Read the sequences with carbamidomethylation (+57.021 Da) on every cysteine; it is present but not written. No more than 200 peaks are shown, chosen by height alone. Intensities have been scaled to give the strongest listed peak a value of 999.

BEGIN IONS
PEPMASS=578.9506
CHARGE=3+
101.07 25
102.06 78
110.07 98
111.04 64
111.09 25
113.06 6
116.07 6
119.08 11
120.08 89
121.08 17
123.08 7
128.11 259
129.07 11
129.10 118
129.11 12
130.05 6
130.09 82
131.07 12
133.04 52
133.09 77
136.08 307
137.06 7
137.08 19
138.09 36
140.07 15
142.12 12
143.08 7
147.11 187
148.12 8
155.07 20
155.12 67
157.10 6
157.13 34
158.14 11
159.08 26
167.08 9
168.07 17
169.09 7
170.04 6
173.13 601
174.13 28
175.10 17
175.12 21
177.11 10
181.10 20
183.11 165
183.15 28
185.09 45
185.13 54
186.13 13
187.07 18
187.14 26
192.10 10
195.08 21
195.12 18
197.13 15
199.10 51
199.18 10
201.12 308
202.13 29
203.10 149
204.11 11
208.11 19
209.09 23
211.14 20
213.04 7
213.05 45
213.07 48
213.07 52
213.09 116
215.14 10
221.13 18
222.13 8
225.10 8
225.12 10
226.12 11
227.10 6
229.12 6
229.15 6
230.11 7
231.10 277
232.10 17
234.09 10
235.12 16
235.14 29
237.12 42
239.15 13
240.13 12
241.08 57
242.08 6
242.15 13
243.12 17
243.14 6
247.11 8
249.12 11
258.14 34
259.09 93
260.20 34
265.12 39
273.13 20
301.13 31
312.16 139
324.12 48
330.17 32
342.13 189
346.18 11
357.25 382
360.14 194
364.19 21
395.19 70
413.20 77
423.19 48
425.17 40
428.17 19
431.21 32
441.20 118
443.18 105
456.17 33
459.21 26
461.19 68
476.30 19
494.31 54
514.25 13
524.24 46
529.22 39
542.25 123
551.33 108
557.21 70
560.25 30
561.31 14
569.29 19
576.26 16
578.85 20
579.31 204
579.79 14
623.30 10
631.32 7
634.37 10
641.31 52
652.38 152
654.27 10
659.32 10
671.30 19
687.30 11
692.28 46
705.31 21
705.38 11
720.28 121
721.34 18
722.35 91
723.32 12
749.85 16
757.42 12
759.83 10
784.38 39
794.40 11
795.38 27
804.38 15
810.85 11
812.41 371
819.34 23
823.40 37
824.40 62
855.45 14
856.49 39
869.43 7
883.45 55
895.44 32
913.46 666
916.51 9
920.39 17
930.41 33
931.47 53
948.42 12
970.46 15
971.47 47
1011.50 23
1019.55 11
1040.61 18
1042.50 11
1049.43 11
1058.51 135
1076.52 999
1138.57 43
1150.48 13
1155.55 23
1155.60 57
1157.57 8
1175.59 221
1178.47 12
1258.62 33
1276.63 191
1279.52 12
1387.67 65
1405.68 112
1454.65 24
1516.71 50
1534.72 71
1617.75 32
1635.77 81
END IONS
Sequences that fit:
  VTEETVYTCTGHPLK - confident
Mods: only the fixed ones
Elemental formula: C75H119N19O26S
Calculated monoisotopic mass: 1733.8294 Da
Precursor error: +0.3 ppm
Intensity explained: 68%
Bond coverage: 14 of 14
Order taken from the database: none
Matched peaks: {"1076.52": "y9+", "913.46": "y8+", "173.13": "a2+", "357.25": "y3+", "812.41": "y7+", "201.12": "b2+", "136.08": "Imm-Y", "231.10": "internal TE", "1175.59": "y10+", "360.14": "internal TEE", "1276.63": "y11+", "342.13": "internal TEE-H2O", "147.11": "y1+", "183.11": "b2-H2O+", "652.38": "y6+", "203.10": "internal TE-CO", "312.16": "b3-H2O+", "1058.51": "y9-H2O+", "542.25": "b5-H2O+", "129.10": "y1-H2O+", "441.20": "b4-H2O+", "213.09": "internal TE-H2O", "1405.68": "y12+", "551.33": "y5+", "110.07": "Imm-H", "259.09": "internal EE", "130.09": "y1-NH3+", "1635.77": "y14+", "102.06": "Imm-E", "1534.72": "y13+", "461.19": "internal TEET", "1387.67": "y12-H2O+", "241.08": "internal EE-H2O", "494.31": "y4+", "641.31": "b6-H2O+", "133.04": "Imm-C(cam)", "1516.71": "y13-H2O+", "237.12": "internal YT-CO", "265.12": "internal YT", "260.20": "y2+", "456.17": "internal CTGH", "1258.62": "y11-H2O+", "330.17": "b3+", "431.21": "a4+", "895.44": "y8-H2O+", "1617.75": "y14-H2O+", "560.25": "b5+", "202.13": "b2+ isotope", "183.15": "internal PL-CO", "174.13": "a2+ isotope", "795.38": "y7-NH3+", "459.21": "b4+", "159.08": "internal TG", "364.19": "internal TVY", "211.14": "internal PL", "476.30": "y4-H2O+", "137.08": "Imm-Y isotope", "232.10": "internal TE isotope", "235.12": "internal HP", "804.38": "b7-H2O+", "204.11": "internal TE-CO isotope", "346.18": "internal TVY-H2O", "794.40": "y7-H2O+", "634.37": "y6-H2O+", "659.32": "b6+", "1157.57": "y10-H2O+", "247.11": "internal YT-H2O", "148.12": "y1+ isotope", "631.32": "a6+", "242.08": "internal EE-H2O isotope"}

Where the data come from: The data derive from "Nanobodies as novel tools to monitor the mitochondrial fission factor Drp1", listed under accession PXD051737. The sample comes from Homo sapiens. Sample conditions: strain: U2OS; material: cell lysate pull-down (bound fraction); extract: nanotrap immunoprecipitation. Enzyme: trypsin. Which instrument? Q Exactive HF. Peaks come from MaxQuant's processed lists, in which most multiply charged fragments are given as 1+.